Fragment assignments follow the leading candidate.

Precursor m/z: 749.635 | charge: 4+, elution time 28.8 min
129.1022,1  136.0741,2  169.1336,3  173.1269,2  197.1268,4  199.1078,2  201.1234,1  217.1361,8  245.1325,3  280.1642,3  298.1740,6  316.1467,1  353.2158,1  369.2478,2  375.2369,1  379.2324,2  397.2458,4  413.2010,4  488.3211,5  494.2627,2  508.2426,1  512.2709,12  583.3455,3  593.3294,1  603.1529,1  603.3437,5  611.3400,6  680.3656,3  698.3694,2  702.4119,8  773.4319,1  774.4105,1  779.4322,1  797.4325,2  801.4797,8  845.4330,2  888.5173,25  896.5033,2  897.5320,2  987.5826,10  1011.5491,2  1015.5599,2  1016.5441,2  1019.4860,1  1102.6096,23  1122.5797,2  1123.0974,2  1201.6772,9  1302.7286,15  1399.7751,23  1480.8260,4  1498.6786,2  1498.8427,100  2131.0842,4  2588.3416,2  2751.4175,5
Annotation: 217.14 (a2); 2751.42 (y24); 2131.08 (y18); 245.13 (b2); 136.07 (Y immonium); 2588.34 (y23); 1122.58 (y19++); 1015.56 (y8); 773.43 (y6); 1019.49 (b10-H2O)
Hits: {"MIYTSGVIGDITKEETLEELQDNKLR": 0.60}
Observed mass: 2994.511 Da
Another precursor seems to contribute: VPTVDVSVVDLTVR [z=2] - 375.24 (y3); 397.25 (b4); 488.32 (y4); 512.27 (b5); 603.34 (y5); 611.34 (b6); 698.37 (b7); 702.41 (y6); 801.48 (y7); 888.52 (y8); 987.58 (y9); 1102.61 (y10); 1201.68 (y11); 1302.73 (y12); 1399.78 (y13)

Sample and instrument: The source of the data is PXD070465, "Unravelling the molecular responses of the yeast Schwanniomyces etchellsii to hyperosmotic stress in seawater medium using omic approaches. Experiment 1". Sample details: organism: Schwanniomyces etchellsii; strain: CECT 11406; material: yeast cells. The sample was digested using trypsin. The spectra were recorded on TripleTOF 6600+.